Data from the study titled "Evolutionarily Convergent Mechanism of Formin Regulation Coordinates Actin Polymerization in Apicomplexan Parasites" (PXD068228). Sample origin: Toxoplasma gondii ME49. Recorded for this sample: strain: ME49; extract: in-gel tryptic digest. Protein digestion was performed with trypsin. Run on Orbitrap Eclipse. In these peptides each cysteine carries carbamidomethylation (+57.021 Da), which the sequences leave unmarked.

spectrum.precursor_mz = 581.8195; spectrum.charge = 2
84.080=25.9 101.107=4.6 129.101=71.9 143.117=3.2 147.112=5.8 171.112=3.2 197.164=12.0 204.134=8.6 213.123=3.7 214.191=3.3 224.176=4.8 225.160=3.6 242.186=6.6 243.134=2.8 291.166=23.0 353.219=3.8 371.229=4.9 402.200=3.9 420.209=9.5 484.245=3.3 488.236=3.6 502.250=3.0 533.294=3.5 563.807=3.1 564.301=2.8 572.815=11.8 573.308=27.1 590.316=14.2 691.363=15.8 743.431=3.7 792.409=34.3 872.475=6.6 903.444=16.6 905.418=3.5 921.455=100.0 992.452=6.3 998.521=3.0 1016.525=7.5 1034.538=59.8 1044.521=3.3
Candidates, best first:
1. KIETTGLESGK, 0.99
PTMs: none; Molecular formula: C49H87N13O19; Theoretical neutral mass: 1161.6241 Da; Error: +0.3 ppm; Share of listed intensity explained: 92%; Bonds covered: 10 of 10; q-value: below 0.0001; From protein: Uncharacterized protein (TGME49_230850, A0A125YFA7); Location: 174-184; Precursor neutral mass: 1161.624 Da
Ion assignments:
- y1, 147.11
- y2, 204.13
- y3, 291.17
- y4, 420.21
- y5, 533.29
- y6, 590.32
- y7, 691.36
- y8, 792.41
- y9, 921.46
- y10, 1034.54
- b2, 242.19
- b3, 371.23
- b7, 743.43
- b8, 872.48
- b10, 1016.53
- y1-H2O, 129.10
- y4-H2O, 402.20
- y9-H2O, 903.44
- b2-H2O, 224.18
- b2-NH3, 225.16
- b3-H2O, 353.22
- b10-H2O, 998.52
- a1, 101.11
- a2, 214.19
- p-H2O 2+, 572.82
- p-NH3 2+, 573.31
- GL-CO internal, 143.12
- GL internal, 171.11
- IE internal, 243.13
- imm K-NH3, 84.08